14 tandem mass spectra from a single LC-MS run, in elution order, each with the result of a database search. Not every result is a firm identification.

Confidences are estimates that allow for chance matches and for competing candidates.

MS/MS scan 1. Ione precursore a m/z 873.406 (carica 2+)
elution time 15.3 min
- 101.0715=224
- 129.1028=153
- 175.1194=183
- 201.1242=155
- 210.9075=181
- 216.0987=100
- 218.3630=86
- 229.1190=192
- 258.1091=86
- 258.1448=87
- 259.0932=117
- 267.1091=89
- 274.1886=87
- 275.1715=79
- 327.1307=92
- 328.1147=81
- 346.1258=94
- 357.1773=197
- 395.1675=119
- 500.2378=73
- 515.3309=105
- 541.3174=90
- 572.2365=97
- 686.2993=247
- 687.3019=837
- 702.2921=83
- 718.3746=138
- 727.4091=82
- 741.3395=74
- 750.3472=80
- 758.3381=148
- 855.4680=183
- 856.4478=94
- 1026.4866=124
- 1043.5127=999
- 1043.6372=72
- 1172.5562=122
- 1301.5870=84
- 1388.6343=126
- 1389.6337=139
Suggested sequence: VEQSEEPNNSENLQK at M+1 (0.99)
Calculated mass: 1743.7911 Da
Fragment annotation: 275.1715 = y2; 718.3746 = y6; 1043.5127 = y9; 1172.5562 = y10; 1301.5870 = y11; 1388.6343 = y12; 229.1190 = b2; 357.1773 = b3; 702.2921 = b6; 129.1028 = y1-H2O; 258.1448 = y2-NH3; 1026.4866 = y9-NH3; 686.2993 = y12-NH3++; 201.1242 = a2; 216.0987 = int QS; 258.1091 = int EQ; 259.0932 = int EE; 328.1147 = int SEE-H2O; 346.1258 = int SEE; 101.0715 = immonium Q; 1389.6337 = y12 isotope

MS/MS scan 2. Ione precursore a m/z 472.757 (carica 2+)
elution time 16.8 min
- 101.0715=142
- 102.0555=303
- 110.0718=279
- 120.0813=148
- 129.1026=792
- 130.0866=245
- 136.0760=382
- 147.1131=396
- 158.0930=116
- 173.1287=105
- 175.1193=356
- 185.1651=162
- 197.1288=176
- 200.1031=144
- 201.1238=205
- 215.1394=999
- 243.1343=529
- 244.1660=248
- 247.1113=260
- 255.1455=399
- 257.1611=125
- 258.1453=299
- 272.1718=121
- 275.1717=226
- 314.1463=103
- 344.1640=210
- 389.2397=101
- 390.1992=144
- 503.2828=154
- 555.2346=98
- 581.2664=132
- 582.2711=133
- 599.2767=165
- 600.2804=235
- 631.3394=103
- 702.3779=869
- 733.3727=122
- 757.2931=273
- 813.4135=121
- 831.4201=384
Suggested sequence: LEANQLEK (0.99)
Calculated mass: 943.4975 Da
Fragment annotation: 147.1131 = y1; 389.2397 = y3; 631.3394 = y5; 702.3779 = y6; 831.4201 = y7; 243.1343 = b2; 129.1026 = y1-H2O; 130.0866 = y1-NH3; 258.1453 = y2-H2O; 813.4135 = y7-H2O; 215.1394 = a2; 314.1463 = int ANQ; 101.0715 = immonium Q; 102.0555 = immonium E

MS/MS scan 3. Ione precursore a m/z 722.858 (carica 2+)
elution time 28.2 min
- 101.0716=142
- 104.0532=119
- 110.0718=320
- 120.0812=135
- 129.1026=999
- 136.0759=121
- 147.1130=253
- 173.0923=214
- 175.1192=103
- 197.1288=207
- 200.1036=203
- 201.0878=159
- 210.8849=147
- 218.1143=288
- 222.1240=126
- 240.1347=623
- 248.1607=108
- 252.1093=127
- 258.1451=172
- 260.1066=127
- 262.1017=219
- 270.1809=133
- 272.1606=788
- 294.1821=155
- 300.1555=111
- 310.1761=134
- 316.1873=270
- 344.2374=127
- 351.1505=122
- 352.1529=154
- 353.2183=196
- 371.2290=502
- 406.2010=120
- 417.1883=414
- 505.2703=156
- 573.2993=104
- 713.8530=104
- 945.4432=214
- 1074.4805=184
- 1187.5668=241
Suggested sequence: EKLESAQEIHNF (0.75)
Fragment annotation: 417.1883 = y3; 945.4432 = y8; 1074.4805 = y9; 1187.5668 = y10; 258.1451 = b2; 371.2290 = b3; 240.1347 = b2-H2O; 353.2183 = b3-H2O; 713.8530 = prec-H2O++; 101.0716 = immonium Q; 110.0718 = immonium H; 120.0812 = immonium F

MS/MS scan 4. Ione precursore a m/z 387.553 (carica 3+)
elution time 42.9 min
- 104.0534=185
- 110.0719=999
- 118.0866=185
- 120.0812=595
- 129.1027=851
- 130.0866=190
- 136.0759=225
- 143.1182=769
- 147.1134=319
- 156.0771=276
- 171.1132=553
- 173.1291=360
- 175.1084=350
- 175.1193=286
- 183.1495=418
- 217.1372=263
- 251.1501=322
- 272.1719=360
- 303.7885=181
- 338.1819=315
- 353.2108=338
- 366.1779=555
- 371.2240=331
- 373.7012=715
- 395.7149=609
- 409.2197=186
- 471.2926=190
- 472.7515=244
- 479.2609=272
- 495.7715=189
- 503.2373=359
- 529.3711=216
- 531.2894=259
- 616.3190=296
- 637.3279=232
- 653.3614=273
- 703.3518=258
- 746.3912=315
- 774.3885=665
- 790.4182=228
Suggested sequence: VASLHLDHLGV (0.99)
Calculated mass: 1159.6350 Da
Fragment annotation: 118.0866 = y1; 175.1084 = y2; 653.3614 = y6; 790.4182 = y7; 395.7149 = y7++; 495.7715 = y9++; 531.2894 = y10++; 171.1132 = b2; 371.2240 = b4; 143.1182 = a2; 338.1819 = int SLH; 366.1779 = int HLD; 409.2197 = int ASLH; 479.2609 = int LHLD; 503.2373 = int HLDH; 110.0719 = immonium H

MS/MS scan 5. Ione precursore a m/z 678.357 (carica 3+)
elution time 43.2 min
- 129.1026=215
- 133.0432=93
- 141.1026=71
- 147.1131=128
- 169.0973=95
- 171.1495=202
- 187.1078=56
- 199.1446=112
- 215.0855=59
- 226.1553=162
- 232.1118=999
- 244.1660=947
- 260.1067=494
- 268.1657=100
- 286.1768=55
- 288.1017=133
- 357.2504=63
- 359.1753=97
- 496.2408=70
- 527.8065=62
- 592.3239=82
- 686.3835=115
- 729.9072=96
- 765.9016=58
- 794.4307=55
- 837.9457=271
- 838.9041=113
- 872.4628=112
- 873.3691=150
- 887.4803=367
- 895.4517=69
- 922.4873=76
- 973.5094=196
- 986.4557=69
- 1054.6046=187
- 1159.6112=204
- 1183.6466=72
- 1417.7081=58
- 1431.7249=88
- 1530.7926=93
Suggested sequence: VSDASGTLEMTLIDN(+0.98)KPLK (0.45); alternatively AQENKMVIHDNHMKIPK (0.15); alternatively VSDASGTLEMTLIDNKPLK at M+1 (0.05)
Fragment annotation for the leading candidate: 147.1131 = y1; 357.2504 = y3; 187.1078 = b2; 838.9041 = b16++; 129.1026 = y1-H2O; 169.0973 = b2-H2O

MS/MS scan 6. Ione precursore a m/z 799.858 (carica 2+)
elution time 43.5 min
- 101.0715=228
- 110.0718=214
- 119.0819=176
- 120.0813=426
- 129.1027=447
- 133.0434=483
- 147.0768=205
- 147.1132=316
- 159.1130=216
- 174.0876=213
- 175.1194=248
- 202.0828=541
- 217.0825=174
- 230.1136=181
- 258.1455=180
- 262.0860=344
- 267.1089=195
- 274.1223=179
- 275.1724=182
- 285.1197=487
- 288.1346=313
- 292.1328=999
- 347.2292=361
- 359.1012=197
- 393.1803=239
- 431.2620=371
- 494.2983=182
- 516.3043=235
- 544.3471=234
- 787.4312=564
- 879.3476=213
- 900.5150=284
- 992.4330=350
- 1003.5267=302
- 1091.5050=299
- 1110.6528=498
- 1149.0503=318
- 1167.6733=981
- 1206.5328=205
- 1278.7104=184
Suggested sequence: TGEKDC(+57.02)TSLVDTC(+57.02)L (0.90)
Calculated mass: 1597.6964 Da
Fragment annotation: 292.1328 = y2; 393.1803 = y3; 879.3476 = b8; 992.4330 = b9; 1091.5050 = b10; 1206.5328 = b11; 274.1223 = y2-H2O; 133.0434 = immonium C(cam)

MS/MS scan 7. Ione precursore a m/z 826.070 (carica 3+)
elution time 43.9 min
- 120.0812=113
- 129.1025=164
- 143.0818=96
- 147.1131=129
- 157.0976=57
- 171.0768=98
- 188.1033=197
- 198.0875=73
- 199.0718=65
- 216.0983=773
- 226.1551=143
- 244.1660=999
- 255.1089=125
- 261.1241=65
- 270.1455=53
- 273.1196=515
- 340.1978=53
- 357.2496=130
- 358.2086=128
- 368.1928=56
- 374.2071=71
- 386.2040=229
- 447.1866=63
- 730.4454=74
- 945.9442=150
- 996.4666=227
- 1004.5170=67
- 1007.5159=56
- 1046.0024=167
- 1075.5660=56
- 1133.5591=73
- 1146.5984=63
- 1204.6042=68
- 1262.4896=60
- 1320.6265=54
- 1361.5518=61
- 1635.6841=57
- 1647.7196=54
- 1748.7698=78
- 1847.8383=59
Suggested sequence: KKDPSAVN(+0.98)DSLNEEESMEKPVK at M+1 (0.30); alternatively KKDPSAVNDSLN(+0.98)EEESMEKPVK at M+1 (0.25); alternatively AVGSAENGLSC(+57.02)PKM(+15.99)PKNC(+57.02)AEVLK (0.15)
Fragment annotation for the leading candidate: 147.1131 = y1; 129.1025 = b2++; 270.1455 = b5-NH3++

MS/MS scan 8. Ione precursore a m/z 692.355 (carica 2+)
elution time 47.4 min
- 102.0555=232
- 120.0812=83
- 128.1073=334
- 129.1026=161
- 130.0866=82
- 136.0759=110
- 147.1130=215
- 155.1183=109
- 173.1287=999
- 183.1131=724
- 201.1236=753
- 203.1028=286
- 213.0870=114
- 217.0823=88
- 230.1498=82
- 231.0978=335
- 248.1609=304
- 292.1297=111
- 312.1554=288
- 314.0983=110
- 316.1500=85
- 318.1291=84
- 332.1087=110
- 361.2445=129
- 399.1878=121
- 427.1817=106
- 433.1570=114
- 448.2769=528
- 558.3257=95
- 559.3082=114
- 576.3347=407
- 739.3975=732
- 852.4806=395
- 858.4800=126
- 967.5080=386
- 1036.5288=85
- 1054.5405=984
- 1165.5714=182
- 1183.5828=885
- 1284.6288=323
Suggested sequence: VTESDLYQSLTK (0.99)
Calculated mass: 1382.6929 Da
Fragment annotation: 147.1130 = y1; 248.1609 = y2; 361.2445 = y3; 448.2769 = y4; 576.3347 = y5; 739.3975 = y6; 852.4806 = y7; 967.5080 = y8; 1054.5405 = y9; 1183.5828 = y10; 1284.6288 = y11; 201.1236 = b2; 129.1026 = y1-H2O; 130.0866 = y1-NH3; 230.1498 = y2-H2O; 558.3257 = y5-H2O; 559.3082 = y5-NH3; 1036.5288 = y9-H2O; 1165.5714 = y10-H2O; 183.1131 = b2-H2O; 312.1554 = b3-H2O; 399.1878 = b4-H2O; 173.1287 = a2; 203.1028 = int TE-CO; 213.0870 = int TE-H2O; 217.0823 = int ES; 231.0978 = int TE; 292.1297 = int YQ; 314.0983 = int ESD-H2O; 316.1500 = int SDL; 318.1291 = int TES; 332.1087 = int ESD; 433.1570 = int TESD; 102.0555 = immonium E; 136.0759 = immonium Y

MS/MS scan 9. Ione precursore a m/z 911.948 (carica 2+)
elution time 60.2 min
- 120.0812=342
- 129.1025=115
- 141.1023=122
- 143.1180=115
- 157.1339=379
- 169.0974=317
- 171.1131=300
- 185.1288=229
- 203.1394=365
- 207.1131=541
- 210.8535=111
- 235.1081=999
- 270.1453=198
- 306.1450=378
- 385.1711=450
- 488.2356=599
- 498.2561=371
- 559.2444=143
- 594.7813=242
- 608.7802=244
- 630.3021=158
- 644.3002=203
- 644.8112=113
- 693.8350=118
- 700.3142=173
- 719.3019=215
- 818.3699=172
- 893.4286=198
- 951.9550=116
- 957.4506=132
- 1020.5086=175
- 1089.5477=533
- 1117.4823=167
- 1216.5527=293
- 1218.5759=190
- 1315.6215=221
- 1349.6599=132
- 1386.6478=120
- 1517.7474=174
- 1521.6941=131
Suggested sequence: SFAPATDISDKEC(+57.02)VVAL (0.90)
Calculated mass: 1821.8819 Da
Fragment annotation: 203.1394 = y2; 1020.5086 = y9; 1349.6599 = y12; 1517.7474 = y14; 235.1081 = b2; 306.1450 = b3; 1521.6941 = b14; 185.1288 = y2-H2O; 207.1131 = a2; 270.1453 = int PAT; 385.1711 = int PATD; 498.2561 = int PATDI; 120.0812 = immonium F

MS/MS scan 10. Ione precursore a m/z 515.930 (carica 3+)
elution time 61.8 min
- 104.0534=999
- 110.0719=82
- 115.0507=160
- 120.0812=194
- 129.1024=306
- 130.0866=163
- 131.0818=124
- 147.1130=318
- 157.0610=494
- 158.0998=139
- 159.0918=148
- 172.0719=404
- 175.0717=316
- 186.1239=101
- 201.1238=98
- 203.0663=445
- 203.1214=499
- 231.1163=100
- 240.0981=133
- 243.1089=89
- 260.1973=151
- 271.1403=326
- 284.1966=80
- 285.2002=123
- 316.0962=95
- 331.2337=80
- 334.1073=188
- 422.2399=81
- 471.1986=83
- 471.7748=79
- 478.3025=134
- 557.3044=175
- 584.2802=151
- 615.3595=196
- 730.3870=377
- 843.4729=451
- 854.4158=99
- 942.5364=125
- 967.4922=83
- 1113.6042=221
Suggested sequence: SDMVGNVIDHFALK (0.99)
Calculated mass: 1544.7657 Da
Fragment annotation: 147.1130 = y1; 260.1973 = y2; 331.2337 = y3; 478.3025 = y4; 615.3595 = y5; 730.3870 = y6; 843.4729 = y7; 422.2399 = y7++; 942.5364 = y8; 471.7748 = y8++; 1113.6042 = y10; 557.3044 = y10++; 203.0663 = b2; 334.1073 = b3; 129.1024 = y1-H2O; 130.0866 = y1-NH3; 316.0962 = b3-H2O; 175.0717 = a2; 172.0719 = int GN; 203.1214 = int MV-CO; 231.1163 = int MV; 271.1403 = int VGN; 471.1986 = int DHFA; 104.0534 = immonium M; 110.0719 = immonium H; 120.0812 = immonium F

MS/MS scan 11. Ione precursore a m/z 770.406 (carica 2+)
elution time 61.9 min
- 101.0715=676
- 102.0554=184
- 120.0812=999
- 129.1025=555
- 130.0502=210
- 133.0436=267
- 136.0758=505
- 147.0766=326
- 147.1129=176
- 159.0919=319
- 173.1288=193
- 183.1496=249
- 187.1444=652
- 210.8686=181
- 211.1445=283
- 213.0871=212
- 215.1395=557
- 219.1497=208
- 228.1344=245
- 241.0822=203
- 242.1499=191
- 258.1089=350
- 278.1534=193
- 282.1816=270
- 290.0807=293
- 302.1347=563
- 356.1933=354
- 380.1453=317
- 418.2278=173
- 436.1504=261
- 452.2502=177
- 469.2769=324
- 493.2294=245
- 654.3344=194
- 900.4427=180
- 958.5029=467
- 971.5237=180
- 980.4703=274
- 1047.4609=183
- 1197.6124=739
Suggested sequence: TLQPSLTEFTFAGK (0.60)
Fragment annotation: 147.1129 = y1; 900.4427 = y8; 1197.6124 = y11; 215.1395 = b2; 129.1025 = y1-H2O; 654.3344 = y12-H2O++; 187.1444 = a2; 101.0715 = immonium Q; 102.0554 = immonium E; 120.0812 = immonium F

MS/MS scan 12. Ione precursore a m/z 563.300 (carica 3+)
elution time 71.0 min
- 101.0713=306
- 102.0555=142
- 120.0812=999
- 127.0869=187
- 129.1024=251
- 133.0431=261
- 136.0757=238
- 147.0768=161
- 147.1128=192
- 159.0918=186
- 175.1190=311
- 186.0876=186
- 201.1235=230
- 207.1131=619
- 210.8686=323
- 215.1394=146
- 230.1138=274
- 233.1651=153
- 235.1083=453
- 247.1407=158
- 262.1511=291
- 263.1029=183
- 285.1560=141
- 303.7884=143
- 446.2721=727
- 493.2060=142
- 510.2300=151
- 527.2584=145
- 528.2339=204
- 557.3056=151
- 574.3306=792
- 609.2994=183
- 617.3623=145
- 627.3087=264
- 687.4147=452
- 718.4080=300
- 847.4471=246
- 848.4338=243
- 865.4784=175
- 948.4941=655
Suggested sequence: QN(+0.98)VGQVITC(+57.02)LQALSR (0.60); alternatively Q(+0.98)NVGQVITC(+57.02)LQALSR (0.25); alternatively QNVGQ(+0.98)VITC(+57.02)LQALSR (0.15)
The site of the modification is ambiguous.
Fragment annotation for the leading candidate: 175.1190 = y1; 262.1511 = y2; 446.2721 = y4; 574.3306 = y5; 687.4147 = y6; 847.4471 = y7; 948.4941 = y8; 627.3087 = b6; 510.2300 = b5-H2O; 609.2994 = b6-H2O; 101.0713 = a1; 186.0876 = int GQ; 201.1235 = int LS; 215.1394 = int IT; 285.1560 = int VGQ; 133.0431 = immonium C(cam)

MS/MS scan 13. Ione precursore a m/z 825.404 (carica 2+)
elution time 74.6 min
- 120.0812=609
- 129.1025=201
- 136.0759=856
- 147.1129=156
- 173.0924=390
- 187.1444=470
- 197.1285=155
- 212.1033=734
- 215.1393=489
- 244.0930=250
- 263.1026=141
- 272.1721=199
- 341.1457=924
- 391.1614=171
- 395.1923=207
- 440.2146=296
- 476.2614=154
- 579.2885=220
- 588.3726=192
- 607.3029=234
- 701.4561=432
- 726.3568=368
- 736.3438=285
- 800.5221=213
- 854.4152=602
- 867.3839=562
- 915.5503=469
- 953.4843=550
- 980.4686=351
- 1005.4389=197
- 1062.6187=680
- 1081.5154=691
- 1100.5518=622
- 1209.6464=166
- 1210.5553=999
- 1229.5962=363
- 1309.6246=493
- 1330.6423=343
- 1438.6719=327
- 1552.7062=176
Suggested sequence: VGYTEFVQFFQRE (0.99)
Calculated mass: 1648.7886 Da
Fragment annotation: 579.2885 = y4; 726.3568 = y5; 854.4152 = y6; 953.4843 = y7; 1100.5518 = y8; 1229.5962 = y9; 1330.6423 = y10; 129.1025 = a2; 120.0812 = immonium F; 136.0759 = immonium Y

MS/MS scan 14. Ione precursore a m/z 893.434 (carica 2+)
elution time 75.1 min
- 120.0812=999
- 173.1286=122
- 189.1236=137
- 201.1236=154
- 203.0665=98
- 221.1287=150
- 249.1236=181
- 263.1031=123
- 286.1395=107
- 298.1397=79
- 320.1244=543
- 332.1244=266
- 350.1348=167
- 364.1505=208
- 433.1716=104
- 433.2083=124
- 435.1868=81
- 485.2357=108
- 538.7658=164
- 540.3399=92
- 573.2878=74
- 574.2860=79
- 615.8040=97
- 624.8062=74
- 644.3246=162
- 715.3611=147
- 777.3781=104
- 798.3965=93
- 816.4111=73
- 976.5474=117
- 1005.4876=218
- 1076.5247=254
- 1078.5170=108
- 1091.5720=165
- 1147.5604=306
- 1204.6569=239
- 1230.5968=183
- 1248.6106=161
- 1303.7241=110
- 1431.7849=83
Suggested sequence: DGFISKEDLAATFDSLG (0.99)
Calculated mass: 1784.8469 Da
Fragment annotation: 189.1236 = y2; 320.1244 = b3; 433.2083 = b4; 777.3781 = b7; 1005.4876 = b9; 1076.5247 = b10; 538.7658 = b10++; 1147.5604 = b11; 574.2860 = b11++; 1248.6106 = b12; 624.8062 = b12++; 798.3965 = y15-H2O++; 1230.5968 = b12-H2O; 615.8040 = b12-H2O++; 173.1286 = int IS-CO; 201.1236 = int IS; 203.0665 = int DS; 221.1287 = int TF-CO; 249.1236 = int TF; 263.1031 = int FD; 332.1244 = int FDS-H2O; 350.1348 = int FDS; 364.1505 = int TFD; 435.1868 = int ATFD; 120.0812 = immonium F

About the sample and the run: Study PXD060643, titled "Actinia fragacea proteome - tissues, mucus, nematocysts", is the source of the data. Origin (species): Actinia fragacea. Experimental condition: extract: SDT buffer protein extract, trypsin digest. Digest: trypsin. Data were collected with HCD fragmentation on Q Exactive HF.